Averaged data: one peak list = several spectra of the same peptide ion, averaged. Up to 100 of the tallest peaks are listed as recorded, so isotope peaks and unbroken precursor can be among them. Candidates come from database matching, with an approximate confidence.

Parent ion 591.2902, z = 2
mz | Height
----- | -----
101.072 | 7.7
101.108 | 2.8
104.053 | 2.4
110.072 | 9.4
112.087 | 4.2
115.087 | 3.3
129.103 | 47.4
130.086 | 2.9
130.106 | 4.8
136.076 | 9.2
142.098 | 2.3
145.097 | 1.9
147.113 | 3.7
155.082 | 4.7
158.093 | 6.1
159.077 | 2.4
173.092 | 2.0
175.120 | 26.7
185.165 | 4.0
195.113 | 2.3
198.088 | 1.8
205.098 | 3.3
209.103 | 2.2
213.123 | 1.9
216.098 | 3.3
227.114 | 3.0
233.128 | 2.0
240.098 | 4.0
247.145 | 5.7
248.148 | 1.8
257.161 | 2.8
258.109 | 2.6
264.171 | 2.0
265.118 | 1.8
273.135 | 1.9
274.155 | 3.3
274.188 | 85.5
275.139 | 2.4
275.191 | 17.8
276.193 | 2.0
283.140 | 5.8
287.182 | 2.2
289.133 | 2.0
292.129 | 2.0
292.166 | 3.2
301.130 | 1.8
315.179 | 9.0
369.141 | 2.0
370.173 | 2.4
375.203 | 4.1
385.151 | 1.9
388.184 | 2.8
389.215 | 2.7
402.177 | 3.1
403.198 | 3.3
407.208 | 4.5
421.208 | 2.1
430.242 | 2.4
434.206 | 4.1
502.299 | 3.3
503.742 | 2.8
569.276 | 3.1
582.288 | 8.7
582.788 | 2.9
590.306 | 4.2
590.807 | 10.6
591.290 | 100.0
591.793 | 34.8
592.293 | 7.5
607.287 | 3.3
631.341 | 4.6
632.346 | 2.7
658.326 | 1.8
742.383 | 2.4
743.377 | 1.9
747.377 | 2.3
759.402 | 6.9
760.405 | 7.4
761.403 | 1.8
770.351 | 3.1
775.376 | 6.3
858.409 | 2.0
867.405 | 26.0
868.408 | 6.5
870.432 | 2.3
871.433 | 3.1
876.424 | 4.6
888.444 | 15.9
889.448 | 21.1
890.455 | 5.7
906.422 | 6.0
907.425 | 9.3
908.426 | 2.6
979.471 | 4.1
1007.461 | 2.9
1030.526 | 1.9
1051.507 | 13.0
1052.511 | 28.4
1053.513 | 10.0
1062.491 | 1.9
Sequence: ASRPYAETMR
Assignment confidence: 0.99
Chemical formula: C49H80N16O16S; Calculated monoisotopic mass: 1180.5659 Da; Share of listed intensity explained: 39%; Bond coverage: 7 of 9; Source protein: ATP synthase gamma chain (atpG, P0ABA6); Taxon: Escherichia coli; Residues the ladder does not order: A1-S2, A6-E7
Peak labels: immonium M (104.053); immonium R-NH3 (112.087); immonium Y (136.076); y1-NH3 (158.093); b2 (159.077); y1 (175.120); a3 (287.182); y2-NH3 (289.133); b3 (315.179); y3 (407.208); y7++ (434.206); y8-NH3++ (503.742); parent-H2O++ (582.288); parent-H2O++ M+1 (582.788); parent++ (591.290); parent++ M+1 (591.793); parent++ M+2 (592.293); y5 (607.287); a7 (747.377); y6 (770.351); b7 (775.376); b8-H2O (858.409); y7 (867.405); y7 M+1 (868.408); b8 (876.424); a9 (979.471); b9 (1007.461)

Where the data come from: Species: Escherichia coli. Method used for fragmentation: HCD.